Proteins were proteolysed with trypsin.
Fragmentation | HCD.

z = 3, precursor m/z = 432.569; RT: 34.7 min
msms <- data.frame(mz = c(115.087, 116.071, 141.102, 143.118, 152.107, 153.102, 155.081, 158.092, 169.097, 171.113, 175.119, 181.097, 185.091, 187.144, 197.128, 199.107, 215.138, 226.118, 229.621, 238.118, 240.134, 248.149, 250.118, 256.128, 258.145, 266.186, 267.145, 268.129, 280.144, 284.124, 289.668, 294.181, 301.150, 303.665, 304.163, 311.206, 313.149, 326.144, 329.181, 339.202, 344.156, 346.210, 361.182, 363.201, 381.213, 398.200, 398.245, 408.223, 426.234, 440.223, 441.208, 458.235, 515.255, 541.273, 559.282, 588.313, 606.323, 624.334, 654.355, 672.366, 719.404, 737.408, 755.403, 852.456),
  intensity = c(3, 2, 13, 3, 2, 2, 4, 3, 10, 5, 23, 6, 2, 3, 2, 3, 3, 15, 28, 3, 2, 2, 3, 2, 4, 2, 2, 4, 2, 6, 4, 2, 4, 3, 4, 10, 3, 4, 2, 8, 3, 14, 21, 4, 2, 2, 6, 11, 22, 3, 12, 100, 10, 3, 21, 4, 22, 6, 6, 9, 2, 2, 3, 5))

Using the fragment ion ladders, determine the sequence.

From precursor m/z 432.569 and charge 3+, the neutral mass comes to 1294.685 Da.

y ladder, starting at 19.018 for water plus a proton, read from the C-terminus:
y1 175.119: +156.101 = R
y2 304.163: +129.044 = E
y3 361.182: +57.019 = G
y4 458.235: +97.053 = P
y5 559.282: +101.047 = T
y6 672.366: +113.084 = L/I
Taking the last y ion from MH+ leaves 623.33 = an unresolved gap

Take a proton (1.007) as the start and read the b series from the N-terminus:
b2 169.097: +168.090 = a gap consistent with A + P
b3 226.118: +57.021 = G
b4 339.202: +113.084 = L/I
b5 426.234: +87.032 = S
b7 624.334: +198.100 = a gap consistent with P + T

The steps fix <gap 168.090>GLS<gap 198.100>LTPGER, where a mass stands for residues that they leave open. I and L are not distinguished.

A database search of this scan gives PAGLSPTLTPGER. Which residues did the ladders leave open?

168.090 Da is PA, whose residues add up to 168.090.
198.100 Da is PT, whose residues add up to 198.100.
Whole peptide: calculated 1294.688 Da, measured 1294.685.

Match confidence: very high
Fragment assignments:
a2	141.102
int GL-CO	143.118
int PG	155.081
y1-NH3	158.092
b2	169.097
int GL	171.113
y1	175.119
y3++	181.097
int SP	185.091
int TL-CO	187.144
int TL-H2O	197.128
int PT	199.107
int TL	215.138
b3	226.118
y4++	229.621
int TPG-H2O	238.118
int GLS-H2O	240.134
int TPG	256.128
int GLS	258.145
y5++	280.144
int PGE	284.124
y2	304.163
a4	311.206
int AGLS	329.181
b4	339.202
y3-NH3	344.156
y3	361.182
b5-H2O	408.223
b5	426.234
y4-H2O	440.223
y4-NH3	441.208
y4	458.235
y5-H2O	541.273
y5	559.282
b7-H2O	606.323
b7	624.334
y6-H2O	654.355
y6	672.366
b8-H2O	719.404
y7-H2O	755.403
y8-H2O	852.456